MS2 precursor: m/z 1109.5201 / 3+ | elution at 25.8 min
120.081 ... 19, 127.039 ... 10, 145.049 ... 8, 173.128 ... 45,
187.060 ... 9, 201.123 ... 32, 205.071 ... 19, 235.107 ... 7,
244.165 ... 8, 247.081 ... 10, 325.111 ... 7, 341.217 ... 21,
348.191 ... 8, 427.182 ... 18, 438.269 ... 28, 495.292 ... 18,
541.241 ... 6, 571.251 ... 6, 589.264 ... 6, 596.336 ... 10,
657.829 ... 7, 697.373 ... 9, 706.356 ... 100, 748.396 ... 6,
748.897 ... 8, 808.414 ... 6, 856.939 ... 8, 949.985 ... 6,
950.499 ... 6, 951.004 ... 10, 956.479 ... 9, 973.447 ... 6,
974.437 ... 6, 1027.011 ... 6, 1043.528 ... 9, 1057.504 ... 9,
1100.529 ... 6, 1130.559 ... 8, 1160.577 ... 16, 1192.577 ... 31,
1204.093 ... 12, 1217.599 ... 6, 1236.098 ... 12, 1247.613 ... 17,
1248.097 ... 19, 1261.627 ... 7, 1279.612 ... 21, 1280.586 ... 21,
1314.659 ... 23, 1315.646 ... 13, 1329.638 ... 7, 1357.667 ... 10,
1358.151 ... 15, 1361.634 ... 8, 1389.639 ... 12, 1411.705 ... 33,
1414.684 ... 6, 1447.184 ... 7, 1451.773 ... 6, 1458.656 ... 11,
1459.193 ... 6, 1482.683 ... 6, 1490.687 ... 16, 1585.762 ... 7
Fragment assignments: y2 +PK at 244.165; y3 +P at 341.217; y4 +P at 438.269; y5 +G at 495.292; y6 +T at 596.336; y11 at 1043.528; y12 +S at 1130.559; y13 +S at 1217.599; y14 +P at 1314.659; y14^2 at 657.829; y15 +P at 1411.705; y15^2 at 706.356; y17 +SS at 1585.762; y21^2 at 1027.011; y22^2 +M[Oxidation] at 1100.529; y24^2 +PS at 1192.577; y26^2 +SS at 1279.612; y28^2 +GY at 1389.639; b2 +TV at 201.123; b3 +F at 348.191; y24-CH4SO^2 at 1160.577; b6-NH3 at 589.264; a2 at 173.128; int FS at 235.107; immonium F at 120.081
Top hit: TVFSNGYSSPSM[Oxidation]RPDVSSPPSSSSTATTGPPPK (very strong)
Chemical formula: C141H220N38O53S; Theoretical neutral mass: 3325.5409 Da; Precursor mass error: -0.7 ppm; Share of listed intensity explained: 56%; Cleavages seen: 18 of 32; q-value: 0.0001; Order not shown by the fragments: T1-V2, S4-N5, G6-Y7, P10-S11, R13-V16, S23-T27, P32-K33

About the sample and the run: Taxon: Homo sapiens. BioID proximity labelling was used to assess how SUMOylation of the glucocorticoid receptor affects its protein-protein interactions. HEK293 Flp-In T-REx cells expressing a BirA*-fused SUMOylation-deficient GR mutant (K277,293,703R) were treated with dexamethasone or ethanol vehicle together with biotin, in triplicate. Experimental condition: strain: Flp-In 293 T-REx; material: cells; genotype: BirA*-GR3KR SUMOylation-deficient glucocorticoid receptor (K277,293,703R), tetracycline-inducible; treatment: dexamethasone; time: 6 h; extract: Strep-Tactin biotin pull-down. The digest was prepared with trypsin. Measured on LTQ Orbitrap Elite (HCD).